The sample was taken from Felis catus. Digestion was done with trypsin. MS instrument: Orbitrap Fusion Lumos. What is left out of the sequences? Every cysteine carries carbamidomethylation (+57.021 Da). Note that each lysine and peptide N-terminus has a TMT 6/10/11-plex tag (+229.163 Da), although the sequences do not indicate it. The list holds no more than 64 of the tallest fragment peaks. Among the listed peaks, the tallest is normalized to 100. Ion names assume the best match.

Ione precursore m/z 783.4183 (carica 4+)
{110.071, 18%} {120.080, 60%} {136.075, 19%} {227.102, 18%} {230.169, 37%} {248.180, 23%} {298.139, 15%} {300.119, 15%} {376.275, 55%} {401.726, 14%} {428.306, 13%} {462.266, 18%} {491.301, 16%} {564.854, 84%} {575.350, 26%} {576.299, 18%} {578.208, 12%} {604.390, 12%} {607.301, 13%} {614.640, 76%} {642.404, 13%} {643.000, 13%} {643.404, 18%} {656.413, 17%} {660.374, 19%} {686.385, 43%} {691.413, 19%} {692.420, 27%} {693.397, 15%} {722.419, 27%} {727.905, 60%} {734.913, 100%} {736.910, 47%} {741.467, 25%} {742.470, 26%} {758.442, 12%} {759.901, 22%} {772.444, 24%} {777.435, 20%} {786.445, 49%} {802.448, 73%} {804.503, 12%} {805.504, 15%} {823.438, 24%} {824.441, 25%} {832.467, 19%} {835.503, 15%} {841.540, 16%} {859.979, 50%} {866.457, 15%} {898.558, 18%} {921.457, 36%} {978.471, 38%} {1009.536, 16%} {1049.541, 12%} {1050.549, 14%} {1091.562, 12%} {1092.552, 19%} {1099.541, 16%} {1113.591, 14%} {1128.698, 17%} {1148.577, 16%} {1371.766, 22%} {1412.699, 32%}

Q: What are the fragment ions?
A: [(120.08, "immonium F"), (136.08, "immonium Y"), (230.17, "whole tag"), (300.12, "PSD internal"), (428.31, "b2+"), (462.27, "y4+"), (564.85, "b6++"), (575.35, "y5+"), (578.21, "PSDYD internal"), (656.41, "b4+"), (693.40, "b8++"), (722.42, "y6+"), (727.91, "b9-H2O++"), (736.91, "b9++"), (777.44, "b10-H2O++"), (786.45, "b10++"), (835.50, "y7+"), (859.98, "b11++"), (1009.54, "b14++"), (1113.59, "y9+"), (1128.70, "b6+"), (1148.58, "b16++"), (1412.70, "y12+")]

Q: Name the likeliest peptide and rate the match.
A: VVLDKDPCSVFPSDYDLFISLSR (almost certain, 99%)
Probably mixed in: TDITYPAGFMDVISIDK/3 at m/z 782.09, with y1+ 376.28, y2+ 491.30, y3+ 604.39, b4+ 660.37, y4+ 691.41, y5+ 804.50, b5+ 823.44